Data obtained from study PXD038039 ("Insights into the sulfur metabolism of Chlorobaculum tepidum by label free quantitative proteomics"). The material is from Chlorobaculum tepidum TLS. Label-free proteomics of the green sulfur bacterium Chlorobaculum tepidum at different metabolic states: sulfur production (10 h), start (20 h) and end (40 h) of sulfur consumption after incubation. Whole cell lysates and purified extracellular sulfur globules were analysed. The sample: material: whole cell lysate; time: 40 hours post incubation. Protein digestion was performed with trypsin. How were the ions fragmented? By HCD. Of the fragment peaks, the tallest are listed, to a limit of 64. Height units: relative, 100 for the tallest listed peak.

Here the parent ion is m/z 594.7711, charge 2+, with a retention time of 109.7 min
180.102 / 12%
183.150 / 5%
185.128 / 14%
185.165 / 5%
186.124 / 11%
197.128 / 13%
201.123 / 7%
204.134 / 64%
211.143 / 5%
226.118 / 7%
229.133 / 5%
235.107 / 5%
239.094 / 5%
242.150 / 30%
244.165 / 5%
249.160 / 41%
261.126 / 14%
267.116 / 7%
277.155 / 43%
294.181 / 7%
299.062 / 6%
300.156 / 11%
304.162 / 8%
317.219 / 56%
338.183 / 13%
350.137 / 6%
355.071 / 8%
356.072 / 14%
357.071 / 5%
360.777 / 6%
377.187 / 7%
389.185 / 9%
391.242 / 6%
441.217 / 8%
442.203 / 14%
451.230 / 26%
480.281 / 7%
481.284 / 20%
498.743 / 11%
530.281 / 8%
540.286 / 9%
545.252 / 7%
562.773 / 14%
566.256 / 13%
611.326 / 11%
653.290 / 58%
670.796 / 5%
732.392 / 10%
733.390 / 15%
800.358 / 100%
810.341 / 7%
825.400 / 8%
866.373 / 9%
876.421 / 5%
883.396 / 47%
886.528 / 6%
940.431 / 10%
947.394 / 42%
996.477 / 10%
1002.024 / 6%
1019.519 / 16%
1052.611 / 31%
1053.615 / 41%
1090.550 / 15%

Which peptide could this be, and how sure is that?
GALM[Oxidation]FSDFER
Certainty: 0.99

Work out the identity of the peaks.
mz,ion
242.150,b3
304.162,y2
350.137,internal FSD
389.185,b4
451.230,y3
562.773,precursor-CH4SO^2
566.256,y4
653.290,y5
800.358,y6
883.396,y7-CH4SO
947.394,y7
996.477,y8-CH4SO

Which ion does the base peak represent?
m/z 800.358 represents y6, namely the last 6 residues (FSDFER), charge 1+.

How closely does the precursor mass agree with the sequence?
Expected m/z 594.7713; deviation -0.4 ppm.